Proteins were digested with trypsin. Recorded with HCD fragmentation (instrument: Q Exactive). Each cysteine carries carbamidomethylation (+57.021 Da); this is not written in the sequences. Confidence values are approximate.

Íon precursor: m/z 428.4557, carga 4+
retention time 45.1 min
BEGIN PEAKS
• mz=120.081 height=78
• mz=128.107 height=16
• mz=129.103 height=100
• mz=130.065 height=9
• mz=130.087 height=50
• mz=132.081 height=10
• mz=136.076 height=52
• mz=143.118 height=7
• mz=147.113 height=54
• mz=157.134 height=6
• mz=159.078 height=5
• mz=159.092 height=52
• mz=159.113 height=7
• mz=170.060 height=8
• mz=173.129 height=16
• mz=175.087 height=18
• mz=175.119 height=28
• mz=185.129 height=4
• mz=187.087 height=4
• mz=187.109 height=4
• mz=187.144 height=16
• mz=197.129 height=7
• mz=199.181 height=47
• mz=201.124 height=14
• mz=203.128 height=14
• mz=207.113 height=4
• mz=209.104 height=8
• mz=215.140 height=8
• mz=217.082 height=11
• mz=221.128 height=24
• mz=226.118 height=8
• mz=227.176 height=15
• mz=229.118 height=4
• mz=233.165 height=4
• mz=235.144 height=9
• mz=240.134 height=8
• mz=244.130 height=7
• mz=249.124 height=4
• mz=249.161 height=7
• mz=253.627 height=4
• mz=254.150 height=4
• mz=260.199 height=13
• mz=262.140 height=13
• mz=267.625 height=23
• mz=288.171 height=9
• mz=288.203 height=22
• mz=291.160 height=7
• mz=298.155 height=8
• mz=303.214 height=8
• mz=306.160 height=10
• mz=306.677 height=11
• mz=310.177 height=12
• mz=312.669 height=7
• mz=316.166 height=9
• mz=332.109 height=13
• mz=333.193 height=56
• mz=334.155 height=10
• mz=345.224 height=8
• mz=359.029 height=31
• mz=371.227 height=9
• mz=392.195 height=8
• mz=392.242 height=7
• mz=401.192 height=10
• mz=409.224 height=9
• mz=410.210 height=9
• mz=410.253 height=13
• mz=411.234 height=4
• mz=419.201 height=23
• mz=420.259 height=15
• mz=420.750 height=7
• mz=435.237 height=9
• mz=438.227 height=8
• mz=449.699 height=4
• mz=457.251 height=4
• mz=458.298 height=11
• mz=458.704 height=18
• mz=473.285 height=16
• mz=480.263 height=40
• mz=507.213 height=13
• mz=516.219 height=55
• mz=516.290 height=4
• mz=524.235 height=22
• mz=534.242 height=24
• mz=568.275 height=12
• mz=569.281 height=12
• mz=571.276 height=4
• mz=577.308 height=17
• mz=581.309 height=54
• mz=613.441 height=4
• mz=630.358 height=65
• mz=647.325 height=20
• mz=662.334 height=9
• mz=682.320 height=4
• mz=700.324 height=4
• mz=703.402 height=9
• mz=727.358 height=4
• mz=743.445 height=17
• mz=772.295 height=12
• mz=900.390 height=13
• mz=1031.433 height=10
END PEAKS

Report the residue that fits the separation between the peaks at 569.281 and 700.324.
It works out to 131.043, which fits methionine (M) (residue mass 131.040).

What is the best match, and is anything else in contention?
MKAHTMTDDVTFWK
Match probability: 99%

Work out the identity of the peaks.
147.11 y1 | 333.19 y2 | 480.26 y3 | 581.31 y4 | 291.16 y4^2 | 569.28 b5 | 700.32 b6 | 401.19 b7^2 | 458.70 b8^2 | 1031.43 b9 | 516.22 b9^2 | 129.10 y1-18 | 130.09 y1-17 | 316.17 y2-17 | 682.32 b6-18 | 449.70 b8-18^2 | 507.21 b9-18^2 | 332.11 TDD internal | 120.08 Imm-F | 159.09 Imm-W

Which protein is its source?
Clathrin heavy chain 1 (CLTC, Q00610, Homo sapiens), residues 99 to 112 (other genes whose proteins hold it: 2).

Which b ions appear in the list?
b5, b6, b7, b8 and b9.

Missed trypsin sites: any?
It contains 1, located after K2.

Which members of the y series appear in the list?
y1, y2, y3 and y4.